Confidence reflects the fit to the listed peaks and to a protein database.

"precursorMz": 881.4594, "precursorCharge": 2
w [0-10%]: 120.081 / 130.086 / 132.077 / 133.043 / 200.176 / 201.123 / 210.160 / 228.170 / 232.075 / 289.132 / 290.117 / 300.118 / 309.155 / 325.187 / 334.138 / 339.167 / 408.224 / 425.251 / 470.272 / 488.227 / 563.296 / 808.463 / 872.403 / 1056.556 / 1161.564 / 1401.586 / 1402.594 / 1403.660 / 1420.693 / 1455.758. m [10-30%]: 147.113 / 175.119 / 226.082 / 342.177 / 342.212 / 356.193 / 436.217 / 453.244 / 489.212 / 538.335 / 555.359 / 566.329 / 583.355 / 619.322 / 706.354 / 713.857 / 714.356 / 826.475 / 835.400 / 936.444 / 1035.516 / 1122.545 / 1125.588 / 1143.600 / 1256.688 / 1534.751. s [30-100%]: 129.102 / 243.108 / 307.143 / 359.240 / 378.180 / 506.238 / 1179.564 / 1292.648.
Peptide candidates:
- KVNQIGSVTESLQAC(cam)K (confidence 50%)
- KVNQIGSVTESIQAC(cam)K (confidence 50%)
The sequence fits with Ile and with Leu.
Precursor neutral mass: 1760.904 Da
Peak identities, assuming the first:
mz,ion
1179.56,y11
307.14,y2
129.10,y1-H2O
378.18,y3
243.11,NQ internal
1292.65,y12
506.24,y4
706.35,y6
555.36,a5
583.36,b5
936.44,y8
453.24,b4-NH3
619.32,y5
356.19,NQI internal
489.21,y4-NH3
566.33,b5-NH3
1122.55,y10
1125.59,b11-H2O
147.11,y1
826.48,b8
1035.52,y9
835.40,y7
1143.60,b11
342.18,VNQ internal
1534.75,y14
342.21,b3
1256.69,b12
210.16,b2-H2O
488.23,y4-H2O
470.27,b4
133.04,Imm-C(cam)
289.13,y2-H2O
200.18,a2
228.17,b2
1161.56,y11-H2O
325.19,b3-NH3
201.12,VT internal
232.08,AC(cam) internal
290.12,y2-NH3
130.09,y1-NH3
563.30,b11-H2O++
808.46,b8-H2O

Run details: The sample under study is from Homo sapiens. Experimental condition: clinical group: histologically normal; time: adult; material: gallbladder; extract: basic reversed-phase peptide fractionation; method: basic reversed-phase fractionation, LTQ Orbitrap Elite; fraction: 09. The fragmentation method was HCD.